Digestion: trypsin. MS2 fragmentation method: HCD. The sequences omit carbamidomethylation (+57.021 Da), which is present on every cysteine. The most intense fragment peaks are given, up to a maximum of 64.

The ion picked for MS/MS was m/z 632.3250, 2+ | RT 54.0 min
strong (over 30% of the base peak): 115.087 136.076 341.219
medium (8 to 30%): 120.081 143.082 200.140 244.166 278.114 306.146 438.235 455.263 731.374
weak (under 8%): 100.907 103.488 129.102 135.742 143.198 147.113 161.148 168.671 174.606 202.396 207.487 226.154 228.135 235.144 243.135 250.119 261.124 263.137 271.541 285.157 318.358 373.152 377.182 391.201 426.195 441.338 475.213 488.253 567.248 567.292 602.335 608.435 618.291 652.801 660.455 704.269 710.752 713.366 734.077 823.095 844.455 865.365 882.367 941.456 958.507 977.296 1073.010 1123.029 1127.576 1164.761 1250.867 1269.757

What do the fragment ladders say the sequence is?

Precursor: m/z 632.3250; charge: 2+; neutral mass: 1262.635 Da.

Beginning at water plus a proton (19.018), read the y ions from the C-terminus:
y1 147.113: +128.095 = K
y2 244.166: +97.053 = P
y3 341.219: +97.053 = P
y4 455.263: +114.044 = N
y5 602.335: +147.072 = F
y6 731.374: +129.039 = E
y7 844.455: +113.081 = L/I
y8 958.507: +114.052 = N
Step from the last y ion to MH+: 305.14 = unidentified residues

b series (read from the N-terminus; start 1.007, a proton):
b ion 143.082: +142.075 = a mass that would fit A + A
b ion 306.146: +163.064 = Y

Sequence with mass gaps: [142.075 Da]YNLEFNPPK. I and L are not distinguished.

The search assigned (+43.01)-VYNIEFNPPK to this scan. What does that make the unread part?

142.075 = (+43.01)-V (calculated 142.074)
Whole peptide: calculated 1262.630 Da, measured 1262.635.

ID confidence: high
Fragment ions: 341.219 y3, 136.076 imm(Y), 115.087 a1, 731.374 y6, 244.166 y2, 143.082 b1, 278.114 internal YN, 200.140 internal NI-CO, 306.146 b2, 455.263 y4, 120.081 imm(F), 438.235 y4-NH3, 958.507 y8, 129.102 y1-H2O, 147.113 y1, 602.335 y5, 844.455 y7, 391.201 internal YNI, 713.366 y6-H2O, 228.135 internal NI, 243.135 internal IE, 226.154 y2-H2O, 250.119 internal YN-CO